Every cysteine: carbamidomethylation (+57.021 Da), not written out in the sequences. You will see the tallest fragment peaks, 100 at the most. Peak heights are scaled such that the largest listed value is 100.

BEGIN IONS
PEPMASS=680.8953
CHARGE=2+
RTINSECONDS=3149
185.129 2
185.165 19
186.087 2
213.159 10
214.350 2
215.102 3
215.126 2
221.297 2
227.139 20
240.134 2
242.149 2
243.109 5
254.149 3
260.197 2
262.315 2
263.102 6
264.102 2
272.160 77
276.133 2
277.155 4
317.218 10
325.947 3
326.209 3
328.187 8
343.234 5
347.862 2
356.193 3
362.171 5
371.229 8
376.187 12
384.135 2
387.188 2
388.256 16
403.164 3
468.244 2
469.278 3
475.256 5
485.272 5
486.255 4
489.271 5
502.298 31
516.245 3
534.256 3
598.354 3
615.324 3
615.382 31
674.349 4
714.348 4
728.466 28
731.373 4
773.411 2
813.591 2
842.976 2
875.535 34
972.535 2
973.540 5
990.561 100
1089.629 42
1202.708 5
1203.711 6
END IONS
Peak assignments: 185.129 is int. AL, 185.165 is int. LV-CO, 186.087 is int. NA, 213.159 is int. LV, 215.102 is int. VD, 242.149 is int. AGI, 243.109 is int. NAG, 254.149 is b3-H2O, 260.197 is y2, 263.102 is int. DF, 272.160 is b3, 317.218 is y3, 328.187 is int. LVD, 343.234 is a4, 356.193 is int. INAG, 362.171 is int. VDF, 371.229 is b4, 376.187 is int. DFL, 388.256 is y4, 468.244 is b5-H2O, 475.256 is int. LVDF, 485.272 is y5-NH3, 486.255 is b5, 489.271 is int. DFLI, 502.298 is y5, 598.354 is y6-NH3, 615.382 is y6, 728.466 is y7, 875.535 is y8, 973.540 is b9, 990.561 is y9, 1089.629 is y10, 1202.708 is y11, 1203.711 is y11 isotope
Peptide candidates:
#1 SALVDFLINAGIK (confident, 99%)
Mods: none
Elemental formula: C63H105N15O18
Calculated mass: 1359.7762 Da
Intensity explained: 86%
Bond coverage: 10 of 12
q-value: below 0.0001
Taxon: Chaetomium thermophilum
Stretches of unproven order: S1-A2, I12-K13

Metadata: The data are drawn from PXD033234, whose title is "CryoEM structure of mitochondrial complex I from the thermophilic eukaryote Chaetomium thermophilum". The sample analysed here came from Thermochaetoides thermophila. Recorded for this sample: material: purified mitochondrial complex I. Cleavage enzyme: trypsin. Instrument and fragmentation method: Orbitrap Fusion Lumos, HCD.